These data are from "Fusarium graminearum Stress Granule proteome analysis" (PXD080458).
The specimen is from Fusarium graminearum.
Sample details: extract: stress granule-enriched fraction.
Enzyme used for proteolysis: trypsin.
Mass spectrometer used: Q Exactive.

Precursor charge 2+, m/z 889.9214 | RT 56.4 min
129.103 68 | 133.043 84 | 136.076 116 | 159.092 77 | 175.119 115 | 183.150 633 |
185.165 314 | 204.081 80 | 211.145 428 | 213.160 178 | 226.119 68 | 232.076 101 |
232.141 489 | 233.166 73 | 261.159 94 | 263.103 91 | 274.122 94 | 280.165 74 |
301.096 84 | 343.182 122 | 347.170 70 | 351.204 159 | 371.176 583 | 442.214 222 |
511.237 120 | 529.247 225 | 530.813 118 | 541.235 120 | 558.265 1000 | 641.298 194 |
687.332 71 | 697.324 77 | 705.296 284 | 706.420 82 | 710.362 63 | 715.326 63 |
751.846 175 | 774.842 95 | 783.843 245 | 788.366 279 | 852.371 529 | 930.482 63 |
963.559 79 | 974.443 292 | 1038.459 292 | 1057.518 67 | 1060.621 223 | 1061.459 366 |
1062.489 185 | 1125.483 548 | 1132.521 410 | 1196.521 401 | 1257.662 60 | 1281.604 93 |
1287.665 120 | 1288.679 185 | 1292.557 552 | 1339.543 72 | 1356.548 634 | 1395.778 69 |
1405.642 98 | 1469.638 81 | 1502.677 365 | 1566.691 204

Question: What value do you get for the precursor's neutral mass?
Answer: Result 1777.828 Da; calc: (m/z − 1.00728) × 2.

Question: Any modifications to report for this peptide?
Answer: Yes. Modification list: carbamidomethylation on C5 and oxidation on M10.

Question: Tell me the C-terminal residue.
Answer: R = arginine.

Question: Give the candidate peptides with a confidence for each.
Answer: VIPLC[+57.0215]ASWFM[+15.9949]PNDGR (high)

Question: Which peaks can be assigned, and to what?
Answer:
ion	m/z
y1	175.119
y2	232.141
y3	347.170
y5	558.265
y6	705.296
y7	852.371
y8	1038.459
y9	1125.483
y10	1196.521
y11	1356.548
y12	1469.638
y13	1566.691
y13^2	783.843
b2	213.160
y5-NH3	541.235
y7-CH4SO	788.366
y10-CH4SO	1132.521
y11-CH4SO	1292.557
y12-CH4SO	1405.642
y13-CH4SO^2	751.846
y13-H2O^2	774.842
a2	185.165
int. IP-CO	183.150
int. C[+57.0215]A-CO	204.081
int. IP	211.145
int. C[+57.0215]A	232.076
int. LC[+57.0215]	274.122
int. PLC[+57.0215]	371.176
int. PLC[+57.0215]A	442.214
int. PLC[+57.0215]AS	529.247
int. PLC[+57.0215]ASW	715.326
imm C(cam)	133.043
imm W	159.092

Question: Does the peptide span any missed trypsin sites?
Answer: There are none.